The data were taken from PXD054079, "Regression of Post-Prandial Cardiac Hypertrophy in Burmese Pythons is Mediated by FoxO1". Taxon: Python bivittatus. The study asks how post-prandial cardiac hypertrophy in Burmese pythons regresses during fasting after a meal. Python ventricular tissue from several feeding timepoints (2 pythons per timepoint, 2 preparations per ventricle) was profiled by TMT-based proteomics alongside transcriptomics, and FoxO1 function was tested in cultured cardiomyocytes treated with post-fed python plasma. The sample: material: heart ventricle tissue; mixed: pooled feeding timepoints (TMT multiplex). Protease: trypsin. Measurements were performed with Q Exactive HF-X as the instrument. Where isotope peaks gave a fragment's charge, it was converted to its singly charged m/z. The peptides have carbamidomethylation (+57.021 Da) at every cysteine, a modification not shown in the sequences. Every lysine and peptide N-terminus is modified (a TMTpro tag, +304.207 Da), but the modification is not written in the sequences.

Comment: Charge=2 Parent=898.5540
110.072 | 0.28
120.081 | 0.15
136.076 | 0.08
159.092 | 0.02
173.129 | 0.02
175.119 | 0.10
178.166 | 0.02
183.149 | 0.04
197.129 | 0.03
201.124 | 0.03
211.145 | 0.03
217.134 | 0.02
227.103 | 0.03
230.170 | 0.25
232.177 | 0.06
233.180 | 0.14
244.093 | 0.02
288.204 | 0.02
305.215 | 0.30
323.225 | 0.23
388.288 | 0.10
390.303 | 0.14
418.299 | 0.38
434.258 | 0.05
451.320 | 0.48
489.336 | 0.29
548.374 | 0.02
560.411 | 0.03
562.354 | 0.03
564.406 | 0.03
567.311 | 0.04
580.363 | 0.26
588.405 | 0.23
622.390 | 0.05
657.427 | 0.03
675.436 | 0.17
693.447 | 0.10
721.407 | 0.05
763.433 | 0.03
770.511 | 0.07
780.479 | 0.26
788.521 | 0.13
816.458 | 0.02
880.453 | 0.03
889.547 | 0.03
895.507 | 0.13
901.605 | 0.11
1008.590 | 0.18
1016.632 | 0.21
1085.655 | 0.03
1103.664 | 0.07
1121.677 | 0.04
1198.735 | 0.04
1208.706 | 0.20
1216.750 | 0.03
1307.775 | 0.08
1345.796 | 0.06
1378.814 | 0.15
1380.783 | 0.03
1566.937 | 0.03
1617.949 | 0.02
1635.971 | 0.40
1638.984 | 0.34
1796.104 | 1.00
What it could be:
1. IAVSILDSLEK, probability 99%
Monoisotopic mass: 1795.0952 Da; Mass error: -1.0 ppm; Intensity explained: 65%; Bond coverage: 10 of 10; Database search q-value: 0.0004
Fragment assignments: 1796.104 p, 451.320 y1, 418.299 b1, 305.215 whole tag, 489.336 b2, 580.363 y2, 780.479 y4, 588.405 b3, 1016.632 b7, 1208.706 y8, 1008.590 y6, 675.436 b4, 1378.814 y10, 390.303 a1, 788.521 b5, 895.507 y5, 901.605 b6, 693.447 y3, 1307.775 y9, 770.511 b5-18, 1103.664 b8, 1345.796 b10, 1198.735 b9-18, 1121.677 y7, 1216.750 b9, 562.354 y2-18, 657.427 b4-18, 560.411 a3, 201.124 int SI, 1085.655 b8-18, 889.547 p-18^2, 173.129 int SI-28